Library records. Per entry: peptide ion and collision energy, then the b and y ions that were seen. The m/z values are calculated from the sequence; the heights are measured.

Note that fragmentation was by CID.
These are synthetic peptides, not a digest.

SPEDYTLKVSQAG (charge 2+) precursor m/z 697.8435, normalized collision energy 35
275.135 8% <y3>
295.169 1% <y6²⁺>
314.135 10% <b3>
362.167 15% <y4>
402.235 1% <y8²⁺>
429.162 38% <b4>
461.235 17% <y5>
483.766 1% <y9²⁺>
517.264 3% <b9²⁺>
541.280 3% <y10²⁺>
589.330 91% <y6>
592.225 52% <b5>
624.809 56% <b11²⁺>
654.328 38% <y12²⁺>
660.328 100% <b12²⁺>
702.414 10% <y7>
803.462 82% <y8>
806.357 55% <b7>
934.452 37% <b8>
966.525 48% <y9>
1033.520 77% <b9>
1081.552 33% <y10>
1120.552 39% <b10>
1210.595 12% <y11>
1248.611 14% <b11>
1307.648 1% <y12>

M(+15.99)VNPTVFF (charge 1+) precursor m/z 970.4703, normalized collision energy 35
313.155 1% <y2>
361.154 5% <b3>
412.223 2% <y3>
458.207 1% <b4>
513.271 1% <y4>
559.254 13% <b5>
610.324 21% <y5>
658.323 100% <b6>
724.366 6% <y6>
805.391 65% <b7>
823.435 4% <y7>

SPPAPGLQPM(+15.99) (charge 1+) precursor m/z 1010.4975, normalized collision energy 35
282.145 1% <b3>
353.182 1% <b4>
391.165 2% <y3>
450.235 1% <b5>
504.249 1% <y4>
507.256 1% <b6>
561.270 1% <y5>
620.340 8% <b7>
658.323 86% <y6>
729.360 4% <y7>
748.399 100% <b8>
826.413 27% <y8>
845.452 3% <b9>
923.466 5% <y9>

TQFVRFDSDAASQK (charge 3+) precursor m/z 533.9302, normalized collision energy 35
217.124 1% <y4²⁺>
230.114 14% <b2>
252.642 1% <y5²⁺>
275.171 1% <y2>
310.156 1% <y6²⁺>
316.679 1% <b5²⁺>
353.672 1% <y7²⁺>
362.203 1% <y3>
377.182 3% <b3>
390.214 1% <b6²⁺>
411.185 1% <y8²⁺>
433.241 3% <y4>
447.727 4% <b7²⁺>
476.250 1% <b4>
491.243 1% <b8²⁺>
504.278 5% <y5>
548.757 1% <b9²⁺>
562.770 6% <y10²⁺>
584.275 2% <b10²⁺>
612.304 21% <y11²⁺>
619.305 3% <y6>
632.352 1% <b5>
663.310 1% <b12²⁺>
685.839 100% <y12²⁺>
706.337 4% <y7>
727.339 1% <b13²⁺>
749.868 4% <y13²⁺>
779.420 1% <b6>
821.364 1% <y8>
894.447 1% <b7>
968.432 1% <y9>
981.479 1% <b8>
1096.506 1% <b9>
1238.580 1% <b11>
1325.612 1% <b12>

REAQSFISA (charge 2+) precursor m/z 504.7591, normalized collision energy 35
177.087 34% <y2>
243.127 1% <b4²⁺>
286.151 1% <b2>
290.171 8% <y3>
357.188 1% <b3>
360.177 6% <b6²⁺>
416.719 41% <b7²⁺>
437.239 6% <y4>
460.235 100% <b8²⁺>
485.247 7% <b4>
524.271 3% <y5>
572.279 4% <b5>
652.330 1% <y6>
719.347 26% <b6>
723.367 1% <y7>
832.431 94% <b7>
852.410 1% <y8>
919.463 2% <b8>

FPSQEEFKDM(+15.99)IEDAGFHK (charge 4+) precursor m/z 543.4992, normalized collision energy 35
187.104 1% <y5³⁺>
216.124 3% <y3²⁺>
225.447 1% <y6³⁺>
245.128 12% <b2>
268.461 1% <y7³⁺>
280.153 27% <y5²⁺>
284.172 3% <y2>
306.156 1% <y8³⁺>
332.160 2% <b3>
337.666 8% <y6²⁺>
355.167 1% <y9³⁺>
393.510 6% <y10³⁺>
402.188 3% <y7²⁺>
431.240 7% <y3>
436.208 1% <y11³⁺>
460.219 3% <b4>
485.231 19% <y12³⁺>
488.262 21% <y4>
497.237 1% <b8²⁺>
532.247 16% <y9²⁺>
554.751 6% <b9²⁺>
559.299 9% <y5>
571.259 6% <y14³⁺>
589.262 8% <b5>
589.761 8% <y10²⁺>
613.945 4% <y15³⁺>
653.808 9% <y11²⁺>
674.326 32% <y6>
675.307 47% <y17³⁺>
675.628 100% <b17³⁺>
684.811 18% <b11²⁺>
718.304 22% <b6>
727.343 6% <y12²⁺>
749.332 6% <b12²⁺>
791.864 2% <y13²⁺>
803.368 7% <y7>
806.845 38% <b13²⁺>
842.364 1% <b14²⁺>
856.385 14% <y14²⁺>
865.373 4% <b7>
870.875 1% <b15²⁺>
916.452 1% <y8>
944.409 1% <b16²⁺>
963.931 1% <y16²⁺>
993.468 1% <b8>
1012.457 1% <y17²⁺>
1012.938 1% <b17²⁺>
1063.488 1% <y9>
1108.495 1% <b9>
1178.515 1% <y10>
1255.530 1% <b10>
1368.614 1% <b11>

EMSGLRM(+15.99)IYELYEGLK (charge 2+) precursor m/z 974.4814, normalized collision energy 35
317.218 31% <y3>
348.122 2% <b3>
405.144 1% <b4>
446.261 22% <y4>
507.761 1% <y8²⁺>
518.228 1% <b5>
549.260 2% <b9²⁺>
564.303 1% <y9²⁺>
609.324 31% <y5>
613.781 9% <b10²⁺>
670.323 10% <b11²⁺>
674.329 16% <b6>
715.871 12% <y11²⁺>
722.408 40% <y6>
751.855 11% <b12²⁺>
772.413 6% <y12²⁺>
800.924 10% <y13²⁺>
816.376 27% <b13²⁺>
821.364 14% <b7>
844.440 38% <y14²⁺>
844.887 38% <b14²⁺>
851.451 23% <y7>
901.429 26% <b15²⁺>
909.960 100% <y15²⁺>
934.448 53% <b8>
1014.514 23% <y8>
1097.512 23% <b9>
1127.598 8% <y9>
1226.554 44% <b10>
1274.634 16% <y10>
1339.638 46% <b11>
1430.735 2% <y11>
1502.702 30% <b12>
1543.819 1% <y12>
1600.840 1% <y13>
1631.744 44% <b13>
1687.872 1% <y14>
1688.766 10% <b14>
1801.850 35% <b15>
1818.913 2% <y15>